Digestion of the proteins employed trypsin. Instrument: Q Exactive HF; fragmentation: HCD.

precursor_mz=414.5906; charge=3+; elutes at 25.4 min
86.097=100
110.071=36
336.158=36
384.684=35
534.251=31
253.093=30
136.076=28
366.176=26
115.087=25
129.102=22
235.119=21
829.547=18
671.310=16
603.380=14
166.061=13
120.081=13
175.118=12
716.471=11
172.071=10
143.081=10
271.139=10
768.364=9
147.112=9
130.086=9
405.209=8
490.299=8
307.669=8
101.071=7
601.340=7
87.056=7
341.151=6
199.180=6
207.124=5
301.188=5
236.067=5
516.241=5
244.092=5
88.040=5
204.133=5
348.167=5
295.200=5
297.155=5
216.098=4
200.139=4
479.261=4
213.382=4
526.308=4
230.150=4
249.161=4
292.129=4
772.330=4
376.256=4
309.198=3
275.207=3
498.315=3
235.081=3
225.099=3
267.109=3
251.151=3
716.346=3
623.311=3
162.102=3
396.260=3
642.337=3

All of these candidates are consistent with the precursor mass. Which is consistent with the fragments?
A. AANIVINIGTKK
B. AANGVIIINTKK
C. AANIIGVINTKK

B, namely AANGVIIINTKK. Match counts for b and y ions: 4 for A, 8 for B and 6 for C.

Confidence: 0.99
Fragment assignments: 86.097: immonium L/I | 115.087: a2 | 129.102: y1-H2O | 829.547: y7 | 603.380: y5 | 716.471: y6 | 143.081: b2 | 271.139: internal NGV | 147.112: y1 | 130.086: y1-NH3 | 490.299: y4 | 87.056: immonium N | 376.256: y3 | 275.207: y2